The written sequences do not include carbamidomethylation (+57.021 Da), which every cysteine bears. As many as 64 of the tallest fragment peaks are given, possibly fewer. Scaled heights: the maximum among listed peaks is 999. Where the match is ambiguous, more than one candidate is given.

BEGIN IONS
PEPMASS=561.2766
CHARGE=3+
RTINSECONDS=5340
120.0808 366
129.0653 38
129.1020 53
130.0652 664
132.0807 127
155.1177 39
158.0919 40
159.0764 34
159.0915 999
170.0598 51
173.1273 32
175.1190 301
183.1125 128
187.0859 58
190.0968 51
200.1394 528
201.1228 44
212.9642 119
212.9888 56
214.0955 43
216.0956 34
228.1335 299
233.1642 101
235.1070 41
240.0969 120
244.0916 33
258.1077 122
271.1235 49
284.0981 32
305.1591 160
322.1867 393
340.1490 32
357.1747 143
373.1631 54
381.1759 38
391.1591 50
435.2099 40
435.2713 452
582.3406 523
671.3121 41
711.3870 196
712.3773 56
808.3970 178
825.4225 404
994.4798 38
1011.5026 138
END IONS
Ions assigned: 175.12 y1; 322.19 y2; 435.27 y3; 582.34 y4; 711.39 y5; 825.42 y6; 1011.50 y7; 228.13 b2; 357.17 b3; 671.31 b5; 158.09 y1-NH3; 305.16 y2-NH3; 808.40 y6-NH3; 994.48 y7-NH3; 340.15 b3-NH3; 200.14 a2; 216.10 NE-CO internal; 240.10 EQ-H2O internal; 244.09 NE internal; 258.11 EQ internal; 373.16 WW internal; 391.16 NEF internal; 120.08 Imm-F; 159.09 Imm-W
Interpretation: NLEQWWNEFIFR
P(correct): 99%
Could also be: none
Precursor mass error: +1.8 ppm; Backbone bonds with an ion: 9 of 11; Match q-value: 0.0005; From protein: EF-hand domain-containing protein (DPMN_065613, A0A9D3YSH6); Observed mass: 1680.808 Da; Residues the ladder does not order: N1-L2, Q4-W5

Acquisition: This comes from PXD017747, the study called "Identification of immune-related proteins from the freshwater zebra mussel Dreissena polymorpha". The sample was taken from Dreissena polymorpha. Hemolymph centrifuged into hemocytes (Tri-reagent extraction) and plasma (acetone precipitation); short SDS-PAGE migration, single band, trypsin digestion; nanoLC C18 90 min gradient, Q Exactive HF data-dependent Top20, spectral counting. Proteolysis was carried out with trypsin. Spectra from Q Exactive HF.